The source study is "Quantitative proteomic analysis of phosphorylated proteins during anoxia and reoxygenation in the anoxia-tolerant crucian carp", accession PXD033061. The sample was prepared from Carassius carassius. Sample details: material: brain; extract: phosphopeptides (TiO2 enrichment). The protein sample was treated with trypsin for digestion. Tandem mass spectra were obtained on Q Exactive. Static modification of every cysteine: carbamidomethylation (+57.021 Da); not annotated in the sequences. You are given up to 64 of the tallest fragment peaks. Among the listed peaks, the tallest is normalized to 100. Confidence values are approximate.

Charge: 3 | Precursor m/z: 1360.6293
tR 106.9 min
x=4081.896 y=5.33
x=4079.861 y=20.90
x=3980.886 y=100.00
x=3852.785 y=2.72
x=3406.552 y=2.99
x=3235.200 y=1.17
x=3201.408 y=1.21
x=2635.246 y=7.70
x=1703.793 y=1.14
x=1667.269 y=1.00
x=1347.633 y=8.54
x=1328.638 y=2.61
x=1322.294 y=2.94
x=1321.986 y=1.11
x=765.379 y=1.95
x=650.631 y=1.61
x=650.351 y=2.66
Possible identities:
* AGS(ph)LHKHELAEAMEVEQEGLVEHQPLEQDDLNFEK (0.60)
* other (0.40)
Measured neutral mass: 4078.866 Da
Ions assigned: 650.351 = y5 | 765.379 = y6 | 1347.633 = y11 | 1703.793 = y29^2 | 2635.246 = b24-H3PO4 | 3406.552 = y29 | 4079.861 = precursor